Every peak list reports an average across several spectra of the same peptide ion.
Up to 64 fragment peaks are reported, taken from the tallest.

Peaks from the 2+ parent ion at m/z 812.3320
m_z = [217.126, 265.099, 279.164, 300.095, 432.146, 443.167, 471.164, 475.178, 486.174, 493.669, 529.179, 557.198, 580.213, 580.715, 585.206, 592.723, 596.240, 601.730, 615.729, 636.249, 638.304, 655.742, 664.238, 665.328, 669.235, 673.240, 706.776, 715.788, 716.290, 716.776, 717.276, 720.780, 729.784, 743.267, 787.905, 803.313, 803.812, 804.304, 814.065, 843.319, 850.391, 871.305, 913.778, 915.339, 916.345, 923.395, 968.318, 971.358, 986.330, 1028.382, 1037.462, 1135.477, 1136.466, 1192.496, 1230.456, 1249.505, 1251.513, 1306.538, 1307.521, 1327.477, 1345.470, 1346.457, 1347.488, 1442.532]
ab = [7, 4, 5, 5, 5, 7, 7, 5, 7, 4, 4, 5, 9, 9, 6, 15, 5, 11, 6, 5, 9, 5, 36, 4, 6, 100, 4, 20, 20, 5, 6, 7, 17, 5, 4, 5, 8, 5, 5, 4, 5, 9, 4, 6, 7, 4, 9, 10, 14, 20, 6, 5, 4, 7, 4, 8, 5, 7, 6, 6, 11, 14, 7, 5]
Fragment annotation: {"279.164": "y2+", "300.095": "b3-H2O+", "432.146": "b5+", "471.164": "b6-H2O+", "475.178": "int. DPFD", "493.669": "b11++", "585.206": "b8-H2O+", "615.729": "b13++", "638.304": "y5+", "664.238": "b14-H2O++", "673.240": "b14++", "720.780": "b15-H2O++", "729.784": "b15++", "803.313": "prec-H2O++", "803.812": "prec-NH3++", "804.304": "prec-NH3++ isotope", "843.319": "a10+", "871.305": "b10+", "968.318": "b11-H2O+", "986.330": "b11+", "1135.477": "y10+", "1136.466": "y10+ isotope", "1192.496": "y11+", "1230.456": "b13+", "1249.505": "y12+", "1306.538": "y13+", "1307.521": "y13+ isotope", "1327.477": "b14-H2O+", "1345.470": "b14+", "1346.457": "b14+ isotope"}
Best match: EGMGGGGGMHDPFDLF
Estimated confidence: 99%
Molecular formula: C70H98N18O23S2; Explained intensity: 57%; Bonds covered: 9 of 15

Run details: The origin of the sample is Zea mays. Fragmentation = CID.